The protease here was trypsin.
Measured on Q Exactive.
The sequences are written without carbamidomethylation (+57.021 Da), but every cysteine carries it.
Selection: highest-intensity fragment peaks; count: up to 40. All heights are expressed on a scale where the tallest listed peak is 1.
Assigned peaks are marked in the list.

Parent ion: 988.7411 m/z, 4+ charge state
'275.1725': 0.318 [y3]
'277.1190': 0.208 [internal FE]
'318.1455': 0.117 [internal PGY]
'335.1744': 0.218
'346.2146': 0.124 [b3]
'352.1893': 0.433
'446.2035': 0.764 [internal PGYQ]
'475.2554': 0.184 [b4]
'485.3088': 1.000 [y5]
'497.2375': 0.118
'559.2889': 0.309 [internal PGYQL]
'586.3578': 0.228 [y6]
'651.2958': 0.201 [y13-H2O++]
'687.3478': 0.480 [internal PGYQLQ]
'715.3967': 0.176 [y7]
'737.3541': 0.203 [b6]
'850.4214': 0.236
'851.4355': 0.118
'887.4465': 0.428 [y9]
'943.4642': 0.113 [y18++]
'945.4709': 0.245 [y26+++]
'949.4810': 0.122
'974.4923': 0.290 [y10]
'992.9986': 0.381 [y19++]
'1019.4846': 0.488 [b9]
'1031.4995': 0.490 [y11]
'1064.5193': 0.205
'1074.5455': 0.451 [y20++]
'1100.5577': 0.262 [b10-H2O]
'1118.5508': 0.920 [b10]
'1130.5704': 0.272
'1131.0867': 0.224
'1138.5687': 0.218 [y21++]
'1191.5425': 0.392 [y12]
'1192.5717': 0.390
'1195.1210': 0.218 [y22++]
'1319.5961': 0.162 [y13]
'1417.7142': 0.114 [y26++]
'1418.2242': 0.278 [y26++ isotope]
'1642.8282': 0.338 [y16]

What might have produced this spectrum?
VVFEFDGPQVPGYQLQYVDKPIIQCGSGDETPLAGK
Match confidence: confident

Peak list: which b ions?
b3, b4, b6, b9 and b10.

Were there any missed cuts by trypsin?
The peptide contains none.

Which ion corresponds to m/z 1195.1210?
Ion y22++ is the peak at m/z 1195.1210: the last 22 residues (LQYVDKPIIQCGSGDETPLAGK), charge 2+.